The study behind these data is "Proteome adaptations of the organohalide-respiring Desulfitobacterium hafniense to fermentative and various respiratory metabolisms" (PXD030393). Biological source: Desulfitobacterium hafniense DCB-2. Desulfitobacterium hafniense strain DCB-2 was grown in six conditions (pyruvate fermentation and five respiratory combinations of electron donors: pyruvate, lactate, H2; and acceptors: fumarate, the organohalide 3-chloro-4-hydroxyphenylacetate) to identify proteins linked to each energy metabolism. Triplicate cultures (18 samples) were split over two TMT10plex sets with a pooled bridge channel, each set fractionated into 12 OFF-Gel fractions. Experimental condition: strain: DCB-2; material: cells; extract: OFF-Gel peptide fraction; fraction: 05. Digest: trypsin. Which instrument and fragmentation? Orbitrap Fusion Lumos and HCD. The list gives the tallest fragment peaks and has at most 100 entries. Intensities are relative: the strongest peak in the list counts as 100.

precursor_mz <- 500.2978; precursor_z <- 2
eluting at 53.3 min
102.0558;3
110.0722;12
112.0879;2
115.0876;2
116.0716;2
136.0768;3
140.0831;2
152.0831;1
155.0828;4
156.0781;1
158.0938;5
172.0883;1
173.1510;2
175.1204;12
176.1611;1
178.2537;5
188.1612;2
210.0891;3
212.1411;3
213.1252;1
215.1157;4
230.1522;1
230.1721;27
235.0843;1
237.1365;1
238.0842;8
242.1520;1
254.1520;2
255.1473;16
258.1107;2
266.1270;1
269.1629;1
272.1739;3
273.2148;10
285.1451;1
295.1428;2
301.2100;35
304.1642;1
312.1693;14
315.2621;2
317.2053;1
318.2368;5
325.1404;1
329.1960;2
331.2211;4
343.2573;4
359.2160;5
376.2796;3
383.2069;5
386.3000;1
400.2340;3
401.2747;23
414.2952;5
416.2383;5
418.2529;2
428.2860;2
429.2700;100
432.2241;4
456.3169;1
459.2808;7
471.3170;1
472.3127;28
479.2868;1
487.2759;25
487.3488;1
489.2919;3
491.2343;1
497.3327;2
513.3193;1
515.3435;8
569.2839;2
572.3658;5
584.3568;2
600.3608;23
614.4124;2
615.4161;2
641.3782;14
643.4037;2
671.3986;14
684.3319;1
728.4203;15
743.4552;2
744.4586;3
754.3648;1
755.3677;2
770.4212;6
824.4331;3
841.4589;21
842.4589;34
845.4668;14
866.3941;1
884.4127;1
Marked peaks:
175.12 y1 +R
272.17 y2 +P
329.20 y3 +G
400.23 y4 +A
513.32 y5 +I
584.36 y6 +A
641.38 y7 +G
359.22 b1 +[+229.1629]-E
416.24 b2 +G
487.28 b3 +A
600.36 b4 +I
671.40 b5 +A
728.42 b6 +G
158.09 y1-NH3
255.15 y2-NH3
312.17 y3-NH3
383.21 y4-NH3
331.22 a1
459.28 a3
572.37 a4
643.40 a5
242.15 internal-GAI
102.06 immonium E
112.09 immonium R-NH3
230.17 tag ion
Peptide call: [+229.1629]-EGAIAGPR (prob. 0.99)
Mods: a TMT 6/10/11-plex tag on the N-terminus
Monoisotopic mass: 998.5712 Da
Backbone bonds with an ion: 7 of 7
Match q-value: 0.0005
Protein: DNA repair protein RadA (radA, B8G1T4)
Position in protein: 213-220
Neutral mass: 998.581 Da